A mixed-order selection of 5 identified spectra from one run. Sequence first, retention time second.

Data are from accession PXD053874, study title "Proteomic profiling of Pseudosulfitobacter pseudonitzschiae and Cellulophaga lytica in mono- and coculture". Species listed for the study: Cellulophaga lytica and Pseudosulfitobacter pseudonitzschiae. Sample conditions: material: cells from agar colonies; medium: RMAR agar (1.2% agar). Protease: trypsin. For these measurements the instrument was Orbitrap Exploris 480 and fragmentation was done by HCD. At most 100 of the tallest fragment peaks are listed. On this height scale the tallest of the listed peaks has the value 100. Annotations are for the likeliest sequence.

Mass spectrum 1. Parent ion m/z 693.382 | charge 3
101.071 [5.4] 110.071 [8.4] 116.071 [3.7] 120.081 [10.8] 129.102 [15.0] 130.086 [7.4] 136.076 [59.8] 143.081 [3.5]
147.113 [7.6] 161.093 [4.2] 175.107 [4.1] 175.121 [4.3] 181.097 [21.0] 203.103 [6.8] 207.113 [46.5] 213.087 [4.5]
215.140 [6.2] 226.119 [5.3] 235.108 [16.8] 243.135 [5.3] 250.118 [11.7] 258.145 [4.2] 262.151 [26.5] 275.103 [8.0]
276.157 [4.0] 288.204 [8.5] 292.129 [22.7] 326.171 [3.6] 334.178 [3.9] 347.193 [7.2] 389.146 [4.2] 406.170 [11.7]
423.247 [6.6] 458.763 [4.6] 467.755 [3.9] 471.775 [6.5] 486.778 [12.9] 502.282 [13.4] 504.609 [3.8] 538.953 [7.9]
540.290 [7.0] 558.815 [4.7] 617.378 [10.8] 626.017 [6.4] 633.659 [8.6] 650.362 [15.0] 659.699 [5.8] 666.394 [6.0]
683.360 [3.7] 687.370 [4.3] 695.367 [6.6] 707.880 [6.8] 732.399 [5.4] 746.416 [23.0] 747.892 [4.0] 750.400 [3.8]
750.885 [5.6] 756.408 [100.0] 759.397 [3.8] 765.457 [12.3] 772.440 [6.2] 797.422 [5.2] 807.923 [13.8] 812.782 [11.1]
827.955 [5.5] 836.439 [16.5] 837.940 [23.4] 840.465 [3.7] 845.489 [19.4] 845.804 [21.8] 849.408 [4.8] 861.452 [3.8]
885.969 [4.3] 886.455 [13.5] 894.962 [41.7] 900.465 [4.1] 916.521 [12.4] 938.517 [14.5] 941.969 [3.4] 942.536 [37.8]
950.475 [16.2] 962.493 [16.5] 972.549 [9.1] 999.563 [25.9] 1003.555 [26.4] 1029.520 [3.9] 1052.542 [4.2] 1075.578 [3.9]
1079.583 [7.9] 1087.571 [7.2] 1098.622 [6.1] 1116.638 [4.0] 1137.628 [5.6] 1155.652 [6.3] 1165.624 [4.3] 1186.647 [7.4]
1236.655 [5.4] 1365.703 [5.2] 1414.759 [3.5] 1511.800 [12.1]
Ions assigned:
175.121	y1 +R
617.378	y5
746.416	y6 +E
845.489	y7 +V
423.247	y7²⁺
916.521	y8 +A
458.763	y8²⁺
1003.555	y9 +S
502.282	y9²⁺
1116.638	y10 +I
558.815	y10²⁺
772.440	y14²⁺
938.517	y17²⁺ +GFQ
626.017	y17³⁺
659.699	y18³⁺ +T
203.103	b2 +TT
849.408	b8
962.493	b9 +L
1075.578	b10 +I
1098.622	y10-H2O
827.955	y15-NH3²⁺
175.107	a2
687.370	precursor-H2O³⁺
101.071	Imm-Q
120.081	Imm-F
Peptide call: TTGFQKEGLISAVENSLKR
Posterior probability: 99%
Another precursor seems to contribute: YQNYPDIVDLRNEIAEK, 3+, precursor 694.02. Ions: y1 147.113, y2 276.157, b2 292.129, y3 347.193, b3 406.170, y8 972.549, y9 1087.571, y10 1186.647, y12 1414.759, y13 1511.800
Recorded at 33.9 min

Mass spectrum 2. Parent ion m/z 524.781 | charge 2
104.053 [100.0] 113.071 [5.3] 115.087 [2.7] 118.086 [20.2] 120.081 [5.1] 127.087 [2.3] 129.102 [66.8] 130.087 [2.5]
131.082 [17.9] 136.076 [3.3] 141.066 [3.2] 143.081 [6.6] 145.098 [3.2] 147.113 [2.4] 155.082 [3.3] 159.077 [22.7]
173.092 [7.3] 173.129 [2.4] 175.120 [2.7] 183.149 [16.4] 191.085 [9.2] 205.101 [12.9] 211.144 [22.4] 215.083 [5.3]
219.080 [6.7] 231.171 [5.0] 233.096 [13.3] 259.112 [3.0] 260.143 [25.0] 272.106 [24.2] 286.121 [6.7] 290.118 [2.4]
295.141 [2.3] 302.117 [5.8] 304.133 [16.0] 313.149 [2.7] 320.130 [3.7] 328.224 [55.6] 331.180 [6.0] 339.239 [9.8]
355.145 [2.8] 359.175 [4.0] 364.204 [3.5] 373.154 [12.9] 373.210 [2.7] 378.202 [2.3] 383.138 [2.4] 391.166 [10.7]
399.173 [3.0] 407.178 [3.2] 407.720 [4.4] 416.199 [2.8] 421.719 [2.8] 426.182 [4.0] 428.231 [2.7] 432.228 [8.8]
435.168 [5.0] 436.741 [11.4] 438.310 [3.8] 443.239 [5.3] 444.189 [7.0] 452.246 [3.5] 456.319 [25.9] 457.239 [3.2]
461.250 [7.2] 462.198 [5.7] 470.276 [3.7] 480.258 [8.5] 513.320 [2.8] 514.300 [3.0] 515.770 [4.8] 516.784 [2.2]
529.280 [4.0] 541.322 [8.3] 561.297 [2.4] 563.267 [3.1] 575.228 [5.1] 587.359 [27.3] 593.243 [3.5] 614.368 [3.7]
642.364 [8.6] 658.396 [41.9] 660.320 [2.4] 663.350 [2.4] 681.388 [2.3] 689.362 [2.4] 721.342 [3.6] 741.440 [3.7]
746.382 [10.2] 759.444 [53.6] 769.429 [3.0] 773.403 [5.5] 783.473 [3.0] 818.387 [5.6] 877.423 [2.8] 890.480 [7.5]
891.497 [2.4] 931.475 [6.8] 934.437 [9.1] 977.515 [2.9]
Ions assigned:
118.086	y1 +V
231.171	y2 +I
328.224	y3 +P
456.319	y4 +K
587.359	y5 +M
658.396	y6 +A
759.444	y7 +T
890.480	y8 +M
977.515	y9 +S
159.077	b2 +AS
290.118	b3 +M
391.166	b4 +T
462.198	b5 +A
593.243	b6 +M
721.342	b7 +K
818.387	b8 +P
931.475	b9 +I
438.310	y4-H2O
741.440	y7-H2O
436.741	y8-H2O²⁺
480.258	y9-H2O²⁺
141.066	b2-H2O
272.106	b3-H2O
373.154	b4-H2O
444.189	b5-H2O
575.228	b6-H2O
457.239	b9-H2O²⁺
131.082	a2
145.098	internal TA-CO
155.082	internal TA-H2O
173.092	internal TA
183.149	internal PI-CO
191.085	internal SM-CO
205.101	internal MT-CO
211.144	internal PI
215.083	internal MT-H2O
219.080	internal SM
233.096	internal MT
260.143	internal MK
286.121	internal MTA-H2O
302.117	internal SMT-H2O
304.133	internal MTA
320.130	internal SMT
331.180	internal AMK
339.239	internal KPI
428.231	internal AMKP
432.228	internal TAMK
104.053	Imm-M
Peptide call: ASMTAMKPIV
Posterior probability: 99%
Recorded at 26.9 min

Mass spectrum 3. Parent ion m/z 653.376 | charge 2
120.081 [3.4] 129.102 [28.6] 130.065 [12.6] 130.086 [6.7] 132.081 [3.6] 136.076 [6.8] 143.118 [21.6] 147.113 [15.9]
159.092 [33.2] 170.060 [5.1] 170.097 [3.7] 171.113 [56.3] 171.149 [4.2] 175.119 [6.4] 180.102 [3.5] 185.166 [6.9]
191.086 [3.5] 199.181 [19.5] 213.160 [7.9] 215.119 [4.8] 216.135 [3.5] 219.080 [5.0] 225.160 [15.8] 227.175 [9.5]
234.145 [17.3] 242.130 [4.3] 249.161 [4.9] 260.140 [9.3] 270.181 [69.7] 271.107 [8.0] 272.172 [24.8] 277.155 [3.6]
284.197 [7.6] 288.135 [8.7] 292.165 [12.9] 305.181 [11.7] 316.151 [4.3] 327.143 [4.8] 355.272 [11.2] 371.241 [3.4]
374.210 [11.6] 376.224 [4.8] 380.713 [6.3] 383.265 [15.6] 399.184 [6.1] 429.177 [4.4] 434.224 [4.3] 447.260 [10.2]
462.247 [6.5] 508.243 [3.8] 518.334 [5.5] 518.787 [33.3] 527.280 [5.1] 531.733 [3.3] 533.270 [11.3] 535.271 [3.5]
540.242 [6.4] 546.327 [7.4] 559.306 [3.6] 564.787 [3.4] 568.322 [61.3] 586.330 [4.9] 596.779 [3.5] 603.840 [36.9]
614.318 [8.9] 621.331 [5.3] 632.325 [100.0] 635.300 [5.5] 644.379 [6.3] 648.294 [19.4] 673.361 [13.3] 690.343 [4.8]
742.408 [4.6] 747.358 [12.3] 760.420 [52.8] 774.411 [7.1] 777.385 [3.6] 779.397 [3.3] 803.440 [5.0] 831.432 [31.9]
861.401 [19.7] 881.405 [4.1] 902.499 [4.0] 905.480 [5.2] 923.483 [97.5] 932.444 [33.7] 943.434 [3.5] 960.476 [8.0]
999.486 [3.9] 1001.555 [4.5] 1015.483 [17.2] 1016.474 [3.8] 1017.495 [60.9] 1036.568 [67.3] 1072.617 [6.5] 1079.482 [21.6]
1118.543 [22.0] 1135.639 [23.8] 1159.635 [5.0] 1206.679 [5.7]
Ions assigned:
147.113	y1 +K
234.145	y2 +S
305.181	y3 +A
434.224	y4 +E
535.271	y5 +T
632.325	y6 +P
760.420	y7 +K
380.713	y7²⁺
923.483	y8 +Y
462.247	y8²⁺
1036.568	y9 +L
518.787	y9²⁺
1135.639	y10 +V
568.322	y10²⁺
1206.679	y11 +A
603.840	y11²⁺
171.113	b2 +VA
270.181	b3 +V
383.265	b4 +L
546.327	b5 +Y
1159.635	b11
129.102	y1-H2O
130.086	y1-NH3
216.135	y2-H2O
614.318	y6-H2O
742.408	y7-H2O
905.480	y8-H2O
143.118	a2
355.272	a4
518.334	a5
185.166	internal VL-CO
213.160	internal VL
249.161	internal LY-CO
277.155	internal LY
284.197	internal AVL
292.165	internal YK
376.224	internal VLY
399.184	internal PTEA
447.260	internal AVLY
136.076	Imm-Y
Peptide call: VAVLYKPTEASK
Posterior probability: 99%
Another precursor seems to contribute: WTGEGTSNTVPR, 2+, precursor 652.82. Ions: y1 175.119, y2 272.172, b2 288.135, y3 371.241, y5 586.330, y6 673.361, y7 774.411, y8 831.432, y9 960.476, y10 1017.495, y11 1118.543
Recorded at 16.2 min

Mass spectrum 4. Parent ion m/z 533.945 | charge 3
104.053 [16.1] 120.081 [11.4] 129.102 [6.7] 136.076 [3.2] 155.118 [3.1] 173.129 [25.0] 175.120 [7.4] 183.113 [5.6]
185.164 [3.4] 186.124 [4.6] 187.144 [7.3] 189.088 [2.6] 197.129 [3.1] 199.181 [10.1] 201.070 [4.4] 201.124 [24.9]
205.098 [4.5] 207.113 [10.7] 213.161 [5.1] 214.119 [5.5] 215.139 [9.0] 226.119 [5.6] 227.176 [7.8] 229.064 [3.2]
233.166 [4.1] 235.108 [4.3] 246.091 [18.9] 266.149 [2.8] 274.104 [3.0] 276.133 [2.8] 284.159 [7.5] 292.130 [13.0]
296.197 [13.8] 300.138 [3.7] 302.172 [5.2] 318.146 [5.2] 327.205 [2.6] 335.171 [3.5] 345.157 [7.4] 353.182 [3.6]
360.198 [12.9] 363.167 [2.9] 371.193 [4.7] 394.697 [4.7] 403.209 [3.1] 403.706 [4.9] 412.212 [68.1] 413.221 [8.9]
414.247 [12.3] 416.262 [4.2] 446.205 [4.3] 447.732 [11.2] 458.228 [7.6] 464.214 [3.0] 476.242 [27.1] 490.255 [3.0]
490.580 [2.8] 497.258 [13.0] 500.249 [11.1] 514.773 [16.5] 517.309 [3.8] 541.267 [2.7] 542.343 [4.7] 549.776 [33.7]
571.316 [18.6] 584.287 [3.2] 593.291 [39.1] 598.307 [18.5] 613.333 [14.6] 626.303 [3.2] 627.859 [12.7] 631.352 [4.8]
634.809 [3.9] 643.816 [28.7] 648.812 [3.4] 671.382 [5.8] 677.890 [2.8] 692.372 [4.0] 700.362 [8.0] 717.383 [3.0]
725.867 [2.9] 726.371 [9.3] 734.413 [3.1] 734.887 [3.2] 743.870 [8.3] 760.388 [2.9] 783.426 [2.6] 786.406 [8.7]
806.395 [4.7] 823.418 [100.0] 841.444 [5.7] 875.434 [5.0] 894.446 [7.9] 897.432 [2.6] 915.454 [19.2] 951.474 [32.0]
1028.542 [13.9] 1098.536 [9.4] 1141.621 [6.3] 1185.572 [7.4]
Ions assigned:
175.120	y1 +R
360.198	y3 +GQ
497.258	y4 +H
598.307	y5 +T
726.371	y6 +Q
823.418	y7 +P
412.212	y7²⁺
894.446	y8 +A
447.732	y8²⁺
951.474	y9 +G
476.242	y9²⁺
1098.536	y10 +F
549.776	y10²⁺
1185.572	y11 +S
593.291	y11²⁺
643.816	y12²⁺ +T
700.362	y13²⁺ +L
743.870	y14²⁺ +S
201.124	b2 +LS
806.395	y7-NH3
403.209	y7-H2O²⁺
541.267	y10-NH3²⁺
584.287	y11-H2O²⁺
634.809	y12-H2O²⁺
183.113	b2-H2O
296.197	b3-H2O
631.352	b6-H2O
173.129	a2
187.144	internal LT-CO
189.088	internal TS
197.129	internal LT-H2O
205.098	internal FG
207.113	internal SF-CO
215.139	internal LT
226.119	internal PQ
235.108	internal SF
276.133	internal FGA
284.159	internal SLT-H2O
292.130	internal SFG
302.172	internal SLT
363.167	internal SFGA
120.081	Imm-F
Peptide call: LSLTSFGAPQTHGQR
Posterior probability: 99%
Recorded at 26.0 min

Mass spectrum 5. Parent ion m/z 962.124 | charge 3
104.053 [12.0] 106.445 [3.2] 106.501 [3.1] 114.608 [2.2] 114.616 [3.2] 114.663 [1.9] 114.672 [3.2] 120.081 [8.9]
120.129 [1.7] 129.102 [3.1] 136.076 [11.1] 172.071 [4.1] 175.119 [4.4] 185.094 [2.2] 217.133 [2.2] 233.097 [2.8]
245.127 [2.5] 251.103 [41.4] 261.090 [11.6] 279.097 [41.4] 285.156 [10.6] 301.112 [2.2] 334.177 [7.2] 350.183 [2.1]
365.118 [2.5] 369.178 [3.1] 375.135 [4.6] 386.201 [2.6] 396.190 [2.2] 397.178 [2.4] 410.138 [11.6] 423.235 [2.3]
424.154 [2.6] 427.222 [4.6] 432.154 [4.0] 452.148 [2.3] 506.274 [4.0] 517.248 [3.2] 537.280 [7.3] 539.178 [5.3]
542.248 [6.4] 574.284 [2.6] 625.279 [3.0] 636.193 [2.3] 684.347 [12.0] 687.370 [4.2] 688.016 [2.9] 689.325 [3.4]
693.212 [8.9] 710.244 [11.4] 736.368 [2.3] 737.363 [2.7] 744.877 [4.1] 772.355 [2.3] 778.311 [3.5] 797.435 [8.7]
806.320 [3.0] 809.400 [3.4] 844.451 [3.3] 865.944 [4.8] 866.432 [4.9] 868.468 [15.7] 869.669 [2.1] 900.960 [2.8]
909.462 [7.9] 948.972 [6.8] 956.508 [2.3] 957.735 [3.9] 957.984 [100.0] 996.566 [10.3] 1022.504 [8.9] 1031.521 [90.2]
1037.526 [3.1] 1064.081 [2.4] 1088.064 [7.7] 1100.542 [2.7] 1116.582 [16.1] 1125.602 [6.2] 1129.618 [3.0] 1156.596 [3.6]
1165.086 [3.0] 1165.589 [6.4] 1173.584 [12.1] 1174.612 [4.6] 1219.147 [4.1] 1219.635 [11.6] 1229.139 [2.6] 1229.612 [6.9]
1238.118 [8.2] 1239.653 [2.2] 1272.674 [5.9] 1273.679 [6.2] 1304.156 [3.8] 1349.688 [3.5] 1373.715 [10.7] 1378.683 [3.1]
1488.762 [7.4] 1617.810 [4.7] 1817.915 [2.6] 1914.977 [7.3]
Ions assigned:
175.119	y1 +R
423.235	y3 +TF
537.280	y4 +N
684.347	y5 +F
797.435	y6 +L
868.468	y7 +A
996.566	y8 +K
1125.602	y9 +E
1272.674	y10 +F
1373.715	y11 +T
687.370	y11²⁺
1488.762	y12 +D
744.877	y12²⁺
1617.810	y13 +E
809.400	y13²⁺
865.944	y14²⁺ +L
1817.915	y15 +S
909.462	y15²⁺
1914.977	y16 +P
957.984	y16²⁺
1031.521	y17²⁺ +F
1088.064	y18²⁺ +I
1116.582	y19²⁺ +G
1173.584	y20²⁺ +N
1238.118	y21²⁺ +E
279.097	b2 +DY
410.138	b3 +M
539.178	b4 +E
710.244	b6 +NG
736.368	y12-NH3²⁺
900.960	y15-NH3²⁺
948.972	y16-H2O²⁺
1022.504	y17-H2O²⁺
1165.086	y20-NH3²⁺
1229.612	y21-NH3²⁺
261.090	b2-H2O
636.193	b5-NH3
693.212	b6-NH3
251.103	a2
172.071	internal NG
185.094	internal PS
217.133	internal FP-CO
245.127	internal FP
285.156	internal NGI
375.135	internal MEN
424.154	internal YME
427.222	internal PSLE
432.154	internal MENG
542.248	internal PSLED
104.053	Imm-M
120.081	Imm-F
136.076	Imm-Y
1165.589	y20-NH3²⁺ M+1
1273.679	y10 M+1
Peptide call: DYMENGIFPSLEDTFEKALFNTFR
Posterior probability: 99%
Recorded at 56.9 min